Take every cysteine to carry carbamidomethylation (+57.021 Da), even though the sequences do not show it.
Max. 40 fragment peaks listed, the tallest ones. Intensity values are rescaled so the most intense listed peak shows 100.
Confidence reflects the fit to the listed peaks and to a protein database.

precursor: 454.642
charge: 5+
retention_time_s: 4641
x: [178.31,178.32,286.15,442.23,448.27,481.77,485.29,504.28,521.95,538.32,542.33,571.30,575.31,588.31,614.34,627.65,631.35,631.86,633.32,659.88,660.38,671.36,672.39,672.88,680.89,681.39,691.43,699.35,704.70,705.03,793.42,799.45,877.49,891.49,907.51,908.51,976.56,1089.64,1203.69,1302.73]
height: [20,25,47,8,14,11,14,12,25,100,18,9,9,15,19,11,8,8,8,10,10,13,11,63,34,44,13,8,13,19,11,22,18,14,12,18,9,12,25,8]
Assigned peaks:
504.28: y4
575.31: y5
705.03: y19³⁺
521.95: b14³⁺
627.65: b17³⁺
571.30: c15³⁺
633.32: c17³⁺
704.70: c19³⁺
Shortlist:
* RTLHEVVSGERDALMADITR: good, 90%
Molecular formula: C94H161N31O32S; Intensity explained: 14%; Bond coverage: 6 of 19; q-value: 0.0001; Order not fixed by the main ion series: T2-L14, I18-T19

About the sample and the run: Conditions of this sample: organism: Homo sapiens; method: Orbitrap Fusion Lumos, trypsin digest, EThcD. Cleaved with trypsin. The spectra were recorded with EThcD fragmentation.